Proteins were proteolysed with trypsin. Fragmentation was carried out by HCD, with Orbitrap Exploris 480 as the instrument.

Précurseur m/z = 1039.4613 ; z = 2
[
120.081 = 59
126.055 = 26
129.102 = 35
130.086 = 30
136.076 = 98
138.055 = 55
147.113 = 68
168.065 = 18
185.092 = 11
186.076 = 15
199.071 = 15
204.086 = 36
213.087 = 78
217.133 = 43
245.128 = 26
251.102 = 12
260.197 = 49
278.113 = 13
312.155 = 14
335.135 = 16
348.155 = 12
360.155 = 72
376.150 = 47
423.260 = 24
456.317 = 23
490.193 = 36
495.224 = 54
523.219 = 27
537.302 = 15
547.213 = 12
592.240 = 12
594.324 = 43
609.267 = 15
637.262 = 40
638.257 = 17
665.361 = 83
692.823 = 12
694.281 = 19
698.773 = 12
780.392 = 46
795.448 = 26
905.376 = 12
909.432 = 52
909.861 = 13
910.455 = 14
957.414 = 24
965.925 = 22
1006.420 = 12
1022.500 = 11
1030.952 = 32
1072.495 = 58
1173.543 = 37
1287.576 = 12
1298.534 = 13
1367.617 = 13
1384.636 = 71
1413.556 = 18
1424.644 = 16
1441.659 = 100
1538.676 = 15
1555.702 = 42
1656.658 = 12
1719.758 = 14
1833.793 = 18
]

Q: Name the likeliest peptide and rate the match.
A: FPDYNGPNTYEDAGNYIK, 99%

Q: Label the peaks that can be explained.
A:
- y13, 1441.659
- immonium Y, 136.076
- y6, 665.361
- internal-PD, 213.087
- b3, 360.155
- y12, 1384.636
- y1, 147.113
- immonium F, 120.081
- y9, 1072.495
- a4, 495.224
- y8, 909.432
- y2, 260.197
- internal-PDY, 376.150
- y7, 780.392
- y5, 594.324
- a2, 217.133
- y14, 1555.702
- b5, 637.262
- y10, 1173.543
- internal-PDYN, 490.193
- y1-H2O, 129.102
- p-NH3²⁺, 1030.952
- y1-NH3, 130.086
- b4, 523.219
- b2, 245.128
- y17-NH3²⁺, 957.414
- y3, 423.260
- y17²⁺, 965.925
- b6, 694.281
- b12, 1413.556
- y16, 1833.793
- internal-YNG, 335.135
- y13-NH3, 1424.644
- y4, 537.302
- y14-NH3, 1538.676
- a5, 609.267
- internal-YN, 278.113
- y12-NH3, 1367.617
- b11, 1298.534
- b9, 1006.420
- b8, 905.376
- y11, 1287.576
- internal-PDYNG, 547.213
- y12²⁺, 692.823
- internal-PD-CO, 185.092